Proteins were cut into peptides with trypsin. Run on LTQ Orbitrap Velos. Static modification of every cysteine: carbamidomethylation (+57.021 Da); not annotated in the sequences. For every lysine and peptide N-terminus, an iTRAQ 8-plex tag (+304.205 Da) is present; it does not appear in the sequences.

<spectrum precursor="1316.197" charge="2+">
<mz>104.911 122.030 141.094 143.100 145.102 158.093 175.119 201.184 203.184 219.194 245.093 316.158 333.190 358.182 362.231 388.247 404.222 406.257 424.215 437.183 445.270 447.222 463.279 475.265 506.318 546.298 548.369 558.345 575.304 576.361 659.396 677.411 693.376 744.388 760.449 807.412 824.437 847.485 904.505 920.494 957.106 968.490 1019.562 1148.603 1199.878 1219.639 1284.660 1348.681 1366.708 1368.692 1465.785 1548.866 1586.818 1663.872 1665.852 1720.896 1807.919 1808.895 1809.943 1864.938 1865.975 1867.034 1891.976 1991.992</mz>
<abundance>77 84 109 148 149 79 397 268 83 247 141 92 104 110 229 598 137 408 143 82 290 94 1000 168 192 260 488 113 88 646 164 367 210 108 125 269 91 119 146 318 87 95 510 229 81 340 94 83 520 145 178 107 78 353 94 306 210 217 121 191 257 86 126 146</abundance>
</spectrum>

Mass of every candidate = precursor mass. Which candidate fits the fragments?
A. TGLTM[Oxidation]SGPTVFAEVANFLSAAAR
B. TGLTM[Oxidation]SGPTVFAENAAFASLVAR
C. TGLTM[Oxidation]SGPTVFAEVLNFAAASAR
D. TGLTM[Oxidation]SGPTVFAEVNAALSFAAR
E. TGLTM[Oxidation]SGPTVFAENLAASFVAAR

Answer: C

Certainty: 99%
Fragment matches: 158.09 (y1-17); 175.12 (y1); 316.16 (y3-17); 333.19 (y3); 404.22 (y4); 406.26 (b1); 445.27 (b2-18); 447.22 (int. VFAE); 463.28 (b2); 475.27 (y5); 546.30 (y6); 548.37 (a3); 558.35 (b3-18); 576.36 (b3); 659.40 (b4-18); 677.41 (b4); 693.38 (y7); 760.45 (b5-64); 807.41 (y8); 824.44 (b5); 847.49 (b6-64); 904.51 (b7-64); 920.49 (y9); 968.49 (b7); 1019.56 (y10); 1148.60 (y11); 1219.64 (y12); 1348.68 (y13-18); 1366.71 (y13); 1465.79 (y14); 1663.87 (y16); 1720.90 (y17); 1807.92 (y18)